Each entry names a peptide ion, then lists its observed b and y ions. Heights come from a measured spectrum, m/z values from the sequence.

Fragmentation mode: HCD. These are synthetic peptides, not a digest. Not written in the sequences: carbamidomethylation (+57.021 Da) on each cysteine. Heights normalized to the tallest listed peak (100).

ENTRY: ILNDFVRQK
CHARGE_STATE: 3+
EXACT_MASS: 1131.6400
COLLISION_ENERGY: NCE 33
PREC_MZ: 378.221
#m/z, 相対強度 (%), 帰属
138.089, 1, y2++
147.113, 15, y1+
227.175, 11, b2+
265.674, 2, y4++
275.171, 7, y2+
339.208, 36, y5++
396.722, 27, y6++
431.272, 65, y3+
453.743, 45, y7++
456.245, 1, b4+
510.285, 17, y8++
530.341, 90, y4+
677.409, 100, y5+
792.436, 89, y6+
906.479, 54, y7+

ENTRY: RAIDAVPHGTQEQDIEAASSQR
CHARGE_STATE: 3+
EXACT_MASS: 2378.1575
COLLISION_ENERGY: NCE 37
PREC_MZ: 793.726
#m/z, 相対強度 (%), 帰属
175.119, 12, y1+
303.178, 3, y2+
313.685, 2, b6++
341.230, 2, b3+
390.210, 3, y3+
430.741, 10, b8++
456.257, 41, b4+
459.251, 9, b9++
477.242, 6, y4+
509.775, 6, b10++
527.294, 42, b5+
548.279, 7, y5+
573.804, 3, b11++
619.316, 21, y6+
626.362, 100, b6+
638.326, 3, b12++
702.355, 2, b13++
723.415, 3, b7+
748.358, 21, y7+
759.868, 10, b14++
760.353, 4, y14++
828.882, 4, y15++
860.474, 8, b8+
861.442, 29, y8+
877.409, 2, y16++
917.495, 2, b9+
976.469, 17, y9+
1104.528, 11, y10+
1233.571, 12, y11+
1361.629, 3, y12+
1462.677, 4, y13+
1519.698, 12, y14+

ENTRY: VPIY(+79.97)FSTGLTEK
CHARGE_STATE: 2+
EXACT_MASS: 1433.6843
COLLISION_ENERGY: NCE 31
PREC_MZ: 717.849
#m/z, 相対強度 (%), 帰属
147.113, 4, y1+
197.128, 7, b2+
276.155, 3, y2+
310.213, 2, b3+
377.203, 5, y3+
547.309, 3, y5+
553.242, 3, b4+
619.789, 6, y10++
648.356, 3, y6+
668.315, 100, y11++
700.311, 1, b5+
735.388, 6, y7+
882.457, 9, y8+
945.412, 1, b8+
1125.486, 17, y9+
1238.570, 9, y10+
1335.623, 2, y11+

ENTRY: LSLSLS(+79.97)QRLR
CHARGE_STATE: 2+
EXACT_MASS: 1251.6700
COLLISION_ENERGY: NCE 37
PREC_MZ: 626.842
#m/z, 相対強度 (%), 帰属
175.119, 71, y1+
201.123, 100, b2+
288.203, 24, y2+
314.207, 5, b3+
401.239, 14, b4+
572.363, 16, y4+
739.361, 5, y5+
939.477, 7, y7+

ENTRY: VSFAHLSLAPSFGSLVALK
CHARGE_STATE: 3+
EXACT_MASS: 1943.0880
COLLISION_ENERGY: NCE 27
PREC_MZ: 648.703
#m/z, 相対強度 (%), 帰属
147.113, 5, y1+
187.108, 5, b2+
260.197, 2, y2+
331.234, 5, y3+
417.758, 5, y8++
428.240, 5, b8++
430.302, 2, y4+
463.758, 2, b9++
509.800, 100, y10++
512.285, 5, b10++
542.272, 2, b5+
543.386, 2, y5+
545.319, 4, y11++
555.801, 2, b11++
630.419, 5, y6+
655.356, 9, b6+
687.440, 34, y7+
742.388, 8, b7+
834.508, 31, y8+
855.472, 14, b8+
921.540, 21, y9+
923.017, 7, y18++
926.509, 75, b9+
1018.593, 32, y10+
1089.630, 2, y11+
1110.594, 7, b11+

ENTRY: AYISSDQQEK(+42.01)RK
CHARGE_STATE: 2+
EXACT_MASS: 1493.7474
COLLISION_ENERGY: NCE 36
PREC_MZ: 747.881
#m/z, 相対強度 (%), 帰属
235.108, 70, b2+
303.214, 8, y2+
348.192, 8, b3+
429.743, 5, y6++
435.224, 3, b4+
473.319, 15, y3+
487.257, 5, y7++
530.773, 12, y8++
574.289, 35, y9++
602.362, 12, y4+
630.831, 18, y10++
712.362, 6, y11++
730.421, 16, y5+
858.479, 35, y6+
973.506, 18, y7+
1060.538, 36, y8+
1147.570, 100, y9+
1260.654, 26, y10+

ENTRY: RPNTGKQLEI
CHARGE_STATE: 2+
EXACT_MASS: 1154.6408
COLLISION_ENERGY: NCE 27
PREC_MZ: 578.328
#m/z, 相対強度 (%), 帰属
254.161, 7, b2+
261.145, 9, y2+
374.229, 6, y3+
391.717, 17, b7++
448.259, 58, b8++
469.252, 6, b4+
512.780, 100, b9++
526.273, 12, b5+
654.368, 27, b6+
782.427, 37, b7+
895.511, 23, b8+

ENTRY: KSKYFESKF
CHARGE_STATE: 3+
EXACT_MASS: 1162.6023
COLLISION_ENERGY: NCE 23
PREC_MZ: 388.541
#m/z, 相対強度 (%), 帰属
166.086, 30, y1+
216.134, 20, b2+
329.166, 5, y5++
381.213, 20, y3+
474.745, 5, y7++
499.769, 20, b8++
510.256, 20, y4+
518.261, 100, y8++
657.324, 10, y5+
820.388, 10, y6+
870.436, 5, b7+

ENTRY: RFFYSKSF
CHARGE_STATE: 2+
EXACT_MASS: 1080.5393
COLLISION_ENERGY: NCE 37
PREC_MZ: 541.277
#m/z, 相対強度 (%), 帰属
166.086, 100, y1+
253.118, 49, y2+
451.245, 42, b3+
458.737, 49, b7++
468.245, 12, y4+
614.309, 50, b4+
701.341, 78, b5+
829.436, 94, b6+